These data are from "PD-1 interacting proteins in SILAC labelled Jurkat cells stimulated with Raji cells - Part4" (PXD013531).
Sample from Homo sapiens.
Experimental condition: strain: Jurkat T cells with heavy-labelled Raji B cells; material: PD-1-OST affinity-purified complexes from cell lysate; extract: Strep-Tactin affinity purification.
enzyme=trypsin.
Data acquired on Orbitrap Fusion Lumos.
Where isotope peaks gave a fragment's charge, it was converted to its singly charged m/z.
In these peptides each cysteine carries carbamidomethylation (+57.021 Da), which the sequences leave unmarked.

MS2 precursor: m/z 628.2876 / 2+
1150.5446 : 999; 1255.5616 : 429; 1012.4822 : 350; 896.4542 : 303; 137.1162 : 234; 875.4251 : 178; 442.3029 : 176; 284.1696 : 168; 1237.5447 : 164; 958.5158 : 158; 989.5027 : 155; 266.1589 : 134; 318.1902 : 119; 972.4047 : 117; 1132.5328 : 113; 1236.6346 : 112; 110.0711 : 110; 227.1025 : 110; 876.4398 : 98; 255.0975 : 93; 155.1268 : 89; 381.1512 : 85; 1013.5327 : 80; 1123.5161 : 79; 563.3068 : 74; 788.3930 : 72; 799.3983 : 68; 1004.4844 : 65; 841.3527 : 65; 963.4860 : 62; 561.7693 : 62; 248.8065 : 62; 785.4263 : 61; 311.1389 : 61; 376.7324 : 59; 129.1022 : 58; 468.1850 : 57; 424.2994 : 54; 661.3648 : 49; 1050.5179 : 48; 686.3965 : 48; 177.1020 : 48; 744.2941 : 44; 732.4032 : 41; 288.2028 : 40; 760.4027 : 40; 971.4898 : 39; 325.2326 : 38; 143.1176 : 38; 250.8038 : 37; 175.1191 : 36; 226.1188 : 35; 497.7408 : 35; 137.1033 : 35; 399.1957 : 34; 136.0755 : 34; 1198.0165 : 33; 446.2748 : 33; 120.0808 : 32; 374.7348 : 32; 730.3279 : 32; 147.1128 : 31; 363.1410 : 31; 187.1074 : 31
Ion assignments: {"155.1268": "y1 +K[+8.0142]", "284.1696": "y2 +E", "399.1957": "y3 +D", "788.3930": "y6 +FEL", "875.4251": "y7 +S", "1012.4822": "y8 +H", "381.1512": "b3 +DQH", "468.1850": "b4 +S", "744.2941": "b6 +FE", "972.4047": "b8 +LD", "137.1162": "y1-H2O", "266.1589": "y2-H2O", "497.7408": "y8-H2O(2+)", "1123.5161": "y9-NH3", "561.7693": "y9-H2O(2+)", "363.1410": "b3-H2O", "1255.5616": "prec", "110.0711": "immonium H", "120.0808": "immonium F"}
Call: DQHSFELDEK[+8.0142]
ID confidence: confident
Not ruled out: -
PTMs: a heavy SILAC label on K10; Explained intensity: 36%; Bond coverage: 7 of 9; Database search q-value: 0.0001; From protein: Atlastin-3 (ATL3, Q6DD88); Observed mass: 1254.561 Da; Order not fixed by the main ion series: D1-Q2, F5-E6